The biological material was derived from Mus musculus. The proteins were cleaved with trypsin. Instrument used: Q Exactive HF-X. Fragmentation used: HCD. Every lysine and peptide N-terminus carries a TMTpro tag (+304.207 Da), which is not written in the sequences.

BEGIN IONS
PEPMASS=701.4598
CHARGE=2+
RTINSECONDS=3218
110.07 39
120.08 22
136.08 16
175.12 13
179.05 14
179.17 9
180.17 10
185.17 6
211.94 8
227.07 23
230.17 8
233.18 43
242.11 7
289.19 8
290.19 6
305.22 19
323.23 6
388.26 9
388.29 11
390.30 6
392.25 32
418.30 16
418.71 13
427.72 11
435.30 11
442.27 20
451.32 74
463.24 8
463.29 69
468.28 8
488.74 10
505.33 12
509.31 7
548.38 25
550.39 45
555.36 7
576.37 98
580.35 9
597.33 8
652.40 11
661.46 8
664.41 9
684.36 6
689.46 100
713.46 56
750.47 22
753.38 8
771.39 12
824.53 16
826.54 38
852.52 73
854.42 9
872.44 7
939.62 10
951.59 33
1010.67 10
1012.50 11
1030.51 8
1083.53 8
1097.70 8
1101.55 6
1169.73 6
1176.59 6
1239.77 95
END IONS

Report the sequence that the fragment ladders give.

The precursor, m/z 701.4598 with charge state 2+, has neutral mass 1400.905 Da.

y fragments, read from the C-terminus, starting with one water and one proton (19.018):
y1 451.32: +432.30 = K(+304.21)
y2 550.39: +99.07 = V
y3 713.46: +163.07 = Y
y4 826.54: +113.08 = L/I
y5 939.62: +113.08 = L/I
y6 1010.67: +71.05 = A
The whole peptide (MH+) lies 391.24 above the last y ion, matching S with the terminal +304.21

The b ladder begins at 1.007 (a proton) and is read from the N-terminus:
b1 392.25: +391.24 = S with the terminal +304.21
b2 463.29: +71.04 = A
b3 576.37: +113.08 = L/I
b4 689.46: +113.09 = L/I
b5 852.52: +163.06 = Y
b6 951.59: +99.07 = V
Mass difference, last b ion to MH+ minus H2O: 432.31 = K(+304.21)

The spectrum matches SAILYVK, whose calculated mass is 1400.889 Da. Note that the steps do not separate L from I.

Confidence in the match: fairly high, 90%
What each peak is: 451.32: y1 | 550.39: y2 | 713.46: y3 | 826.54: y4 | 939.62: y5 | 1010.67: y6 | 392.25: b1 | 463.29: b2 | 576.37: b3 | 689.46: b4 | 852.52: b5 | 951.59: b6 | 435.30: a2 | 548.38: a3 | 661.46: a4 | 824.53: a5 | 136.08: Imm-Y | 305.22: tag ion